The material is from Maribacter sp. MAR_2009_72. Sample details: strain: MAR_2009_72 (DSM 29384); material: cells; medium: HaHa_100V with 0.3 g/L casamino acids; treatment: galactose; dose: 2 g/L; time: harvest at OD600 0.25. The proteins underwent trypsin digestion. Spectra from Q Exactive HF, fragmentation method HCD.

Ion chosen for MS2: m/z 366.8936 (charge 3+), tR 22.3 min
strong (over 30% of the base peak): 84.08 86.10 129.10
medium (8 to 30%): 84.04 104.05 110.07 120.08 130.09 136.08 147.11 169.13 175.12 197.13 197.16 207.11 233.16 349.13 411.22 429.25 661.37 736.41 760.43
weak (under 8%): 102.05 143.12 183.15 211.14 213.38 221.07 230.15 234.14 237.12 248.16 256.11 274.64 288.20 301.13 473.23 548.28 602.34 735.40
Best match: KIPVLHYTK (confidence 0.99)
Mods: none; Calculated mass: 1097.6597 Da; Error: -0.7 ppm; Share of listed intensity explained: 63%; Bonds covered: 7 of 8; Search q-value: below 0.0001
What each peak is: 147.11 [y1+], 248.16 [y2+], 411.22 [y3+], 548.28 [y4+], 274.64 [y4++], 661.37 [y5+], 760.43 [y6+], 429.25 [y7++], 129.10 [y1-H2O+], 130.09 [y1-NH3+], 230.15 [y2-H2O+], 211.14 [b4-NH3++], 84.08 [imm. K-NH3], 86.10 [imm. L/I], 110.07 [imm. H], 136.08 [imm. Y]